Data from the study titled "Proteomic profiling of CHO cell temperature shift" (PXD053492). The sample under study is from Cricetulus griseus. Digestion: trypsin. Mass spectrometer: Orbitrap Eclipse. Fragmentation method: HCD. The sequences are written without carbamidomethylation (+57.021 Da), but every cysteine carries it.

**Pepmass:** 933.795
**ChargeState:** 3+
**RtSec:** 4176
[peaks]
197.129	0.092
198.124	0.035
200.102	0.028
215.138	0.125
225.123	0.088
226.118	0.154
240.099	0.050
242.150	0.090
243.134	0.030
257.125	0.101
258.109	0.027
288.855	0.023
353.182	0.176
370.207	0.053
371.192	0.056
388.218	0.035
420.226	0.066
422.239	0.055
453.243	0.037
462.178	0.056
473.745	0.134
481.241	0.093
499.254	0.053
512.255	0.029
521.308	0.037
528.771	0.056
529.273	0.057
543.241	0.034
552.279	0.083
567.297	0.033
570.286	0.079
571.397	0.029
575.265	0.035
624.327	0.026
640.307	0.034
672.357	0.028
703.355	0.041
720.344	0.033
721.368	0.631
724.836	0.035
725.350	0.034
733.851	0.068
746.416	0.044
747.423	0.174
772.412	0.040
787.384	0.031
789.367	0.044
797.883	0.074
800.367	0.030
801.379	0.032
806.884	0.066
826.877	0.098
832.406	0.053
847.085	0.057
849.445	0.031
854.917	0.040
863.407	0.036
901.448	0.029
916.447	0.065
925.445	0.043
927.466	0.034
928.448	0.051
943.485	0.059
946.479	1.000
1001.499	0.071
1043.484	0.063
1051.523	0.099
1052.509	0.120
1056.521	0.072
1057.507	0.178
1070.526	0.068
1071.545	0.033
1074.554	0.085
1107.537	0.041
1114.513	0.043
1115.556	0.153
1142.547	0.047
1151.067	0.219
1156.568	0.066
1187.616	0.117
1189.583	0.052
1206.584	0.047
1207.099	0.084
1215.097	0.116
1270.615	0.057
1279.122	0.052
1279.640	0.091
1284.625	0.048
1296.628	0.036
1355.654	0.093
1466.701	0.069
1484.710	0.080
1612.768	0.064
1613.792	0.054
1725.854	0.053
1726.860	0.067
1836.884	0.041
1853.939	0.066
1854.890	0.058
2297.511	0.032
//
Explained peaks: 198.124 internal QP-CO | 200.102 internal QA | 215.138 a2 | 225.123 b2-H2O | 226.118 internal QP | 242.150 internal LQ | 243.134 b2 | 257.125 internal QQ | 353.182 b3-H2O | 370.207 internal LQQ | 371.192 b3 | 420.226 y3 | 462.178 internal PGFC | 473.745 y8^2+ | 481.241 b4-H2O | 499.254 b4 | 543.241 internal PESTQ | 552.279 b5-H2O | 567.297 y4 | 570.286 b5 | 575.265 internal PGFCI | 624.327 y5 | 640.307 b11-NH3^2+ | 721.368 y6 | 733.851 b13-H2O^2+ | 797.883 b14-H2O^2+ | 806.884 b14^2+ | 832.406 y7-NH3 | 849.445 y7 | 854.917 b15-NH3^2+ | 863.407 b15^2+ | 927.466 b16^2+ | 943.485 y16^2+ | 946.479 y8 | 1051.523 y18^2+ | 1052.509 b9-H2O | 1057.507 y9-NH3 | 1070.526 b9 | 1074.554 y9 | 1115.556 y19^2+ | 1142.547 y20-NH3^2+ | 1151.067 y20^2+ | 1187.616 y10 | 1206.584 y21-NH3^2+ | 1215.097 y21^2+ | 1270.615 b22^2+ | 1279.122 y22^2+ | 1296.628 b11 | 1466.701 b13-H2O | 1484.710 b13 | 1612.768 b14 | 1725.854 b15 | 1726.860 b15 isotope | 1836.884 b16-NH3
Peptide call: ELQQAQTDRPESTQIQPQPGFCIK
Estimated probability: 0.99
Modified residues: only the fixed ones
Elemental formula: C119H191N35O41S
Share of listed intensity explained: 70%
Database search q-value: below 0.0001
From protein: PIH1 domain-containing protein 1 (Pih1d1, A0A9J7H1J7)
Location: 34-57
Species: Cricetulus griseus
Observed mass: 2798.363 Da